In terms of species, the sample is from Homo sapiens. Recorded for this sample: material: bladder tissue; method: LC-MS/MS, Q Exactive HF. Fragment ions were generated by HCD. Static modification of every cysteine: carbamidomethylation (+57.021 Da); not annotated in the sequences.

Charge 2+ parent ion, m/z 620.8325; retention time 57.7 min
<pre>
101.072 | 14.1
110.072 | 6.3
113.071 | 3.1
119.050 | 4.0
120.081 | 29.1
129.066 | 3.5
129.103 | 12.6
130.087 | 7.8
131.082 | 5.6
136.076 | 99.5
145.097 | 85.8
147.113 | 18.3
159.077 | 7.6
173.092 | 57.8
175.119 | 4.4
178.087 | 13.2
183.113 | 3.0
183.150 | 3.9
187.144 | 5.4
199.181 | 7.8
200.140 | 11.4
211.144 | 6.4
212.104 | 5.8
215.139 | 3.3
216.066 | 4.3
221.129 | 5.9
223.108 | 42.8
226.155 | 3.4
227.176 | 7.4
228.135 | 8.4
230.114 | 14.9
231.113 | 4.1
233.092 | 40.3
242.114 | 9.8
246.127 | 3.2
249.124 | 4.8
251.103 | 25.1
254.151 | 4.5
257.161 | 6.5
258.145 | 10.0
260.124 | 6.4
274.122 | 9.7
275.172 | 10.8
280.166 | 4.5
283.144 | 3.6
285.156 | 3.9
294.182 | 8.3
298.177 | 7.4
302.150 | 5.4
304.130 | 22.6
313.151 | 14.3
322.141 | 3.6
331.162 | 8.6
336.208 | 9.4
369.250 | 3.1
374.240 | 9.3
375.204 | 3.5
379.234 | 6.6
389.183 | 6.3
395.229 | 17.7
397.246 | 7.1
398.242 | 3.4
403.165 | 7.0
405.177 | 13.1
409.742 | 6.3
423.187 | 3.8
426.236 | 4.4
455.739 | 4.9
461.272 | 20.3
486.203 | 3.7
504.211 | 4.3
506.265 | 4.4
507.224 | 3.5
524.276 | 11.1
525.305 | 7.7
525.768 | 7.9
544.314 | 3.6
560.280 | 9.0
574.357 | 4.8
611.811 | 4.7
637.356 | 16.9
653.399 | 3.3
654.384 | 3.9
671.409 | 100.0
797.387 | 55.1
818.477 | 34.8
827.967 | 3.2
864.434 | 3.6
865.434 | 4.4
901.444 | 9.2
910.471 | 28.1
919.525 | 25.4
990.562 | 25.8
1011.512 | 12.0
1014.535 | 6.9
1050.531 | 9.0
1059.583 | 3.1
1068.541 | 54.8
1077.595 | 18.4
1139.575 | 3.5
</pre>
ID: YSATFPLSVQK
Match probability: 99%
Mods: none
Elemental formula: C58H89N13O17
Monoisotopic mass: 1239.6499 Da
Precursor error: +0.4 ppm
Share of listed intensity explained: 65%
Cleavages seen: 10 of 10
Precursor neutral mass: 1239.650 Da
Order not shown by the fragments: none
Interpreted peaks:
147.113,y1
275.172,y2
374.240,y3
461.272,y4
574.357,y5
671.409,y6
336.208,y6++
818.477,y7
409.742,y7++
919.525,y8
990.562,y9
1077.595,y10
251.103,b2
322.141,b3
423.187,b4
129.103,y1-H2O
130.087,y1-NH3
257.161,y2-H2O
258.145,y2-NH3
653.399,y6-H2O
654.384,y6-NH3
1059.583,y10-H2O
233.092,b2-H2O
304.130,b3-H2O
405.177,b4-H2O
223.108,a2
131.082,internal SA-CO
145.097,internal AT-CO
159.077,internal SA
173.092,internal AT
183.150,internal PL-CO
200.140,internal VQ-CO
211.144,internal PL
221.129,internal TF-CO
228.135,internal VQ
231.113,internal TF-H2O
242.114,internal SAT-H2O
249.124,internal TF
260.124,internal SAT
280.166,internal PLS-H2O
298.177,internal PLS
397.246,internal PLSV
525.305,internal PLSVQ
101.072,Imm-Q
120.081,Imm-F
136.076,Imm-Y